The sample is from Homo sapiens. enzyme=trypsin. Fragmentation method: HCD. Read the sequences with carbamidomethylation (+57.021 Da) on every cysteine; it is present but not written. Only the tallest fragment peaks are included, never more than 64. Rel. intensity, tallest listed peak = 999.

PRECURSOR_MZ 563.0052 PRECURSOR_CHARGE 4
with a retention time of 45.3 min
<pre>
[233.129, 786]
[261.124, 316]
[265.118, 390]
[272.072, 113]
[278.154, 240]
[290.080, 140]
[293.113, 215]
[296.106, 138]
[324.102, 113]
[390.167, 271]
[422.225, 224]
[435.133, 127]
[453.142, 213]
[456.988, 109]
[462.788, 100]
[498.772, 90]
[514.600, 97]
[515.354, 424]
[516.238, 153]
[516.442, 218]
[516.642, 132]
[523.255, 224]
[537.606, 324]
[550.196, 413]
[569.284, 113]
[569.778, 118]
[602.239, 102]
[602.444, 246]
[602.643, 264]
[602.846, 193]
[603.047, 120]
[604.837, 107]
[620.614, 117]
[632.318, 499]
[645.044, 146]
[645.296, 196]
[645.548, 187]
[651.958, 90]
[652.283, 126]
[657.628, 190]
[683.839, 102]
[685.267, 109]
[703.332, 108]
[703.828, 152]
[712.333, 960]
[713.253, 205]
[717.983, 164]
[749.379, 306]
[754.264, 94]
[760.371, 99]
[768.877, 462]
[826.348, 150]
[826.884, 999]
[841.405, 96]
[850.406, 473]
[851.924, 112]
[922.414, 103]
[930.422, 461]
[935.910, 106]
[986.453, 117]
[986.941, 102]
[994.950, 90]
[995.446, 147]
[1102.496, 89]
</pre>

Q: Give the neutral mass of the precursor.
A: Mass (neutral) 2247.992 Da, computed as (m/z − 1.00728) × 4.

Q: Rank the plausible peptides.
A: PYECYICHARFTQSGTMK
Confidence: almost certain
Could also be: nothing close

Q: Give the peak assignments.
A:
233.129 → a2
261.124 → b2
265.118 → YE-CO internal
272.072 → EC-H2O internal
278.154 → y2
290.080 → EC internal
293.113 → YE internal
296.106 → CY-CO internal
324.102 → CY internal
390.167 → b3
435.133 → YEC-H2O internal
453.142 → YEC internal
523.255 → y5
550.196 → b4
620.614 → y15^3+
632.318 → y11^2+
703.332 → y12-H2O^2+
703.828 → y12-H2O^2+ iso1
712.333 → y12^2+
717.983 → y17^3+
768.877 → y13^2+
826.348 → b6
841.405 → y14-H2O^2+
850.406 → y14^2+
930.422 → y15^2+
935.910 → b15^2+
994.950 → y16^2+
995.446 → y16^2+ iso1

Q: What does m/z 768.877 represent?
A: The signal at m/z 768.877 is annotated y13^2+: the last 13 residues (ICHARFTQSGTMK), charge 2+.